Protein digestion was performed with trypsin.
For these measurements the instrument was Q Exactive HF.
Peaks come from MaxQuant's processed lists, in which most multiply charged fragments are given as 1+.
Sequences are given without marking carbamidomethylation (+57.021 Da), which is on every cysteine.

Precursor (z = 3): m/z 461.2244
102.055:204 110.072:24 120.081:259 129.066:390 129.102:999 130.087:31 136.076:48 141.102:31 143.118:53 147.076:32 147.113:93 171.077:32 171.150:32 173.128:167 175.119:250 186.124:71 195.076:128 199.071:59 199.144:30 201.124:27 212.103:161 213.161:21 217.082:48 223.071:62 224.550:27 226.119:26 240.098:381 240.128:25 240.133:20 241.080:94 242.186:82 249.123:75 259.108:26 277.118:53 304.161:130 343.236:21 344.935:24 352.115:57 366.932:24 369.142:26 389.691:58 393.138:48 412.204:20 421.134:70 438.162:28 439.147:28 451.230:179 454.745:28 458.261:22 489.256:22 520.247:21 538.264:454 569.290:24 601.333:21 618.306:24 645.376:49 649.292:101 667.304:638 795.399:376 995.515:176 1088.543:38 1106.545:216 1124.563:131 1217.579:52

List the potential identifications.
EQESLKESFER
Conf.: 99%
Other possibilities: -

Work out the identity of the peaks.
y_1 = 175.119; y_2 = 304.161; y_3 = 451.230; y_3++ = 226.119; y_4 = 538.264; y_5 = 667.304; y_6 = 795.399; y_7++ = 454.745; y_8 = 995.515; y_9 = 1124.563; y_4-H2O = 520.247; y_5-H2O = 649.292; y_6-NH3++ = 389.691; y_8-H2O++ = 489.256; y_9-H2O = 1106.545; b_2-H2O = 240.098; b_2-NH3 = 241.080; b_3-H2O = 369.142; a_1 = 102.055; internal-SL-CO = 173.128; internal-ES-H2O = 199.071; internal-SL = 201.124; internal-ES = 217.082; internal-LK = 242.186; internal-FE-CO = 249.123; internal-FE-H2O = 259.108; internal-FE = 277.118; internal-ESLK = 458.261; immonium F = 120.081

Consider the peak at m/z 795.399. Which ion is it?
m/z 795.399 = y_6; the last 6 residues (KESFER), charge 1+.

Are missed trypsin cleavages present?
1, located after K6.

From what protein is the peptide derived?
Pyruvate carboxylase (BJF96_g10125, A0AA45AGV3), residues 211 to 221; the same sequence is also encoded elsewhere (other genes: 1).

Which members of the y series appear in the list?
y1, y2, y3, y4, y5, y6, y7, y8 and y9.